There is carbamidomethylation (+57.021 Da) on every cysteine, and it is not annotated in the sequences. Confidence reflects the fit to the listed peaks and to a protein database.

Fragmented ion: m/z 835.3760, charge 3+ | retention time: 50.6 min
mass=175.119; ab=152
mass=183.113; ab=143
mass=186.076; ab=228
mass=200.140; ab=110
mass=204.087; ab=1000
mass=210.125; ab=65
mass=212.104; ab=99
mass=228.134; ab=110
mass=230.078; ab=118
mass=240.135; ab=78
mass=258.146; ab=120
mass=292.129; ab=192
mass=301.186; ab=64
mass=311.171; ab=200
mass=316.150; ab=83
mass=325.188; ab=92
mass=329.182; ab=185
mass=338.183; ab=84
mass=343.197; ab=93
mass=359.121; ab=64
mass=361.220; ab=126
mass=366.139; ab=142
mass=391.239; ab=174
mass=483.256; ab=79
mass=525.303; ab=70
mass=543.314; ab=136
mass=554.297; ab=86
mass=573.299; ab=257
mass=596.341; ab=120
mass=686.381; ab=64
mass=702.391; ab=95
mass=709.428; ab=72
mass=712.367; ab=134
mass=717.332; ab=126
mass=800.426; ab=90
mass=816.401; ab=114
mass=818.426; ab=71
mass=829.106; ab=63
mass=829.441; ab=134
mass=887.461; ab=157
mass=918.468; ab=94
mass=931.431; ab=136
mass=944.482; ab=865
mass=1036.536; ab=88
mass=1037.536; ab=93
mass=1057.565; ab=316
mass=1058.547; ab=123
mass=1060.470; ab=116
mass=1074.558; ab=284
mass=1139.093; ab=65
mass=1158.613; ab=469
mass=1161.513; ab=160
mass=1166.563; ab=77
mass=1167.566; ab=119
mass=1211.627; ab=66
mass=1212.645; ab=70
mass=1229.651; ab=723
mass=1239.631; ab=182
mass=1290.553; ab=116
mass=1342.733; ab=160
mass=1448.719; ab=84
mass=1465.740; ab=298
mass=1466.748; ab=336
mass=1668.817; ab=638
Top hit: SDLNPLNGTYPFK with an N-glycan of about 1038 Da, composition not settled
Estimated probability: 0.90
What each peak is: HexNAc-H2O at 186.08; HexNAc at 204.09; b3 at 316.15; internal-LNP at 325.19; HexHexNAc at 366.14; y3 at 391.24; internal-PLNGT at 483.26; y4 at 554.30; y6 at 712.37; y9 at 1036.54; y9 13C at 1037.54; Y0 at 1465.74; Y0 13C at 1466.75; Y1 at 1668.82

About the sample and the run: Cleavage enzyme: trypsin. Fragmentation technique: HCD.